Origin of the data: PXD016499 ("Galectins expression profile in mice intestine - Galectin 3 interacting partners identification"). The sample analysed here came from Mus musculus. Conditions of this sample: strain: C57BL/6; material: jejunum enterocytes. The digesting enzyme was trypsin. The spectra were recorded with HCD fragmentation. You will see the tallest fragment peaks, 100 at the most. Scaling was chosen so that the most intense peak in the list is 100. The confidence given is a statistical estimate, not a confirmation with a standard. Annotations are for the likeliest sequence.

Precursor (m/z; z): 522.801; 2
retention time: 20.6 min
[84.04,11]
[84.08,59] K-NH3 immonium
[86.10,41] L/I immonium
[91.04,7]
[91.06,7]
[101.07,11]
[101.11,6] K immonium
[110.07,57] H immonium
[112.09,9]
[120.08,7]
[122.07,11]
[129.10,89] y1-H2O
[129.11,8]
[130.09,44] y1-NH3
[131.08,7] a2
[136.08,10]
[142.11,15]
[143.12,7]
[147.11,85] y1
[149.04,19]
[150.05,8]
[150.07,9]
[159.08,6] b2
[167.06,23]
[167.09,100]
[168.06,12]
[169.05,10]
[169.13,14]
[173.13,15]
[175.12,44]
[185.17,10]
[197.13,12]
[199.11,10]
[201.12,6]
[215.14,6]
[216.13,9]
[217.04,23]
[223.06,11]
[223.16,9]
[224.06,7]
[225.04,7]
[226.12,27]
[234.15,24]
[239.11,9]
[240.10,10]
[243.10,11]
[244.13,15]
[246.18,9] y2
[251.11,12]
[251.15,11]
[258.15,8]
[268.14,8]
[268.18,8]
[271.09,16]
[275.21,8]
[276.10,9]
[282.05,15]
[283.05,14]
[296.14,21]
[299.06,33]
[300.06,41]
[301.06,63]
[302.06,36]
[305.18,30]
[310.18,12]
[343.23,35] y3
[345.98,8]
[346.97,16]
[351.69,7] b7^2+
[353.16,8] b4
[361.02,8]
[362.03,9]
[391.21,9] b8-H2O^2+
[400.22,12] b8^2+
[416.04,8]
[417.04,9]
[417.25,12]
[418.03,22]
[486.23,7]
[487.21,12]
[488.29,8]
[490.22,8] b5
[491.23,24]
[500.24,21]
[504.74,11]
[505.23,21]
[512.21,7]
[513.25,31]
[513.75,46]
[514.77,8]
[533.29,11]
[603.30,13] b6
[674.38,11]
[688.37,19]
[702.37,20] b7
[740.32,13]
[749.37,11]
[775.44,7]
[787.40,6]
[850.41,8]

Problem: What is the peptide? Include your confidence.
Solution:
- SAGHHLVPVK (confidence 0.99)